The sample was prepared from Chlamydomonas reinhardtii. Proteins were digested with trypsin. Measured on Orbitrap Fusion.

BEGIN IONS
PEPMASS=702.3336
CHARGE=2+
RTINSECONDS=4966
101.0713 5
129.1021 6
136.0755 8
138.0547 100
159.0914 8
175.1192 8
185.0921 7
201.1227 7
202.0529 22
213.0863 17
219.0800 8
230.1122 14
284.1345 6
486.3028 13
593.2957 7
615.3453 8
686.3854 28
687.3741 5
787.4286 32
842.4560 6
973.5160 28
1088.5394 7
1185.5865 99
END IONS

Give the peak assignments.
175.12 = y1; 486.30 = y4; 615.35 = y5; 686.39 = y6; 787.43 = y7; 973.52 = y8; 1088.54 = y9; 1185.59 = y10; 593.30 = y10^2; 219.08 = b2; 185.09 = internal PD-CO; 213.09 = internal PD; 159.09 = imm W

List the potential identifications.
AM(ox)PDWTAETPLR 99%

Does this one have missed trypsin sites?
Missed sites: 0.

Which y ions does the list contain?
y1, y4, y5, y6, y7, y8, y9 and y10.

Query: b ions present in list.
b2.

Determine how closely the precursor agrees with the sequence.
From the calculated m/z, 702.3348, an error of -1.7 ppm follows.